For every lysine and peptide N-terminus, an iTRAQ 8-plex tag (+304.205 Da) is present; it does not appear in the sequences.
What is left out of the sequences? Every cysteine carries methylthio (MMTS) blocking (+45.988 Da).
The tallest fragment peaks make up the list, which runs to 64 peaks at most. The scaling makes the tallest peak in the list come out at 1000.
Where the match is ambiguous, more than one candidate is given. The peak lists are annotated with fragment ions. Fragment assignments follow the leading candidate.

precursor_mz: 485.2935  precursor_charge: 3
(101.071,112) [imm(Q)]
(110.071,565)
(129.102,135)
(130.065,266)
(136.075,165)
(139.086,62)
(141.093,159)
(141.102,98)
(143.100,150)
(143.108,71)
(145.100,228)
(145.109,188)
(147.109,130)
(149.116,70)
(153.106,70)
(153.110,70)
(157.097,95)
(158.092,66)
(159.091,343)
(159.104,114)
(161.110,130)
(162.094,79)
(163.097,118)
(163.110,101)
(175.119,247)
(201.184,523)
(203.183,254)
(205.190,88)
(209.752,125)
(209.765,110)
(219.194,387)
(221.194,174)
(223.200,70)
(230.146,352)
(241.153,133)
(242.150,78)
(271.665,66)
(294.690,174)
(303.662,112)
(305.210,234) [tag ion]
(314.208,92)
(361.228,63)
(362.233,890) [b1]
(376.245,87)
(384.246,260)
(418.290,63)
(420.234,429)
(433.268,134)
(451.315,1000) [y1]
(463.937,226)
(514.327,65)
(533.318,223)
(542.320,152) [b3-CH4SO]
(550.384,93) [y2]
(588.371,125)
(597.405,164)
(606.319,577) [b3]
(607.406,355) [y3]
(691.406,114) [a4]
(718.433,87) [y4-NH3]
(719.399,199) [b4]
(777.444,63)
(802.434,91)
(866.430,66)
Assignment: GPM(+15.99)LQGVK
Conf.: 0.99
Also possible: n/a
Modifications: oxidation on M3
Theoretical neutral mass: 1452.8584 Da
Error: +0.2 ppm
Cleavages seen: 6 of 7
Neutral mass: 1452.859 Da
Stretches of unproven order: P2-M3

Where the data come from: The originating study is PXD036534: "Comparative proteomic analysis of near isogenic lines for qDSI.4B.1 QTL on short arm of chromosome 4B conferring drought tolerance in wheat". Species sampled: Triticum aestivum. Experimental condition: strain: near-isogenic line pair qDSI.4B.1-8; material: flag leaf; time: 7 days after anthesis; fraction: 8. Proteins were cut into peptides with trypsin. The instrument was Q Exactive HF.